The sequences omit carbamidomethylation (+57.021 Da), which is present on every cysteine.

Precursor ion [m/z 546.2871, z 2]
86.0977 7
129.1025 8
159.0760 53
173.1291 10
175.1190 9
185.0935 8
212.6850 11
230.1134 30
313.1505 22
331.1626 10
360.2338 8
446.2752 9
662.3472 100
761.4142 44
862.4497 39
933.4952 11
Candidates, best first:
1) TGATVSEGLTR, probability 0.99
Modified residues: none
Calculated monoisotopic mass: 1090.5619 Da
Precursor mass error: -2.0 ppm
Matched intensity: 78%
Bond coverage: 6 of 10
Order taken from the database: T1-G2, S6-E7, G8-T10
Ions assigned: 175.1190: y1, 446.2752: y4, 662.3472: y6, 761.4142: y7, 933.4952: y9, 159.0760: b2, 230.1134: b3, 331.1626: b4, 313.1505: b4-H2O, 86.0977: immonium L/I

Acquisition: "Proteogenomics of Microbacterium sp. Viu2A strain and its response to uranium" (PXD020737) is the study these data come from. The sample originates from Microbacterium sp. The protease used was trypsin. Spectrometer: Q Exactive HF.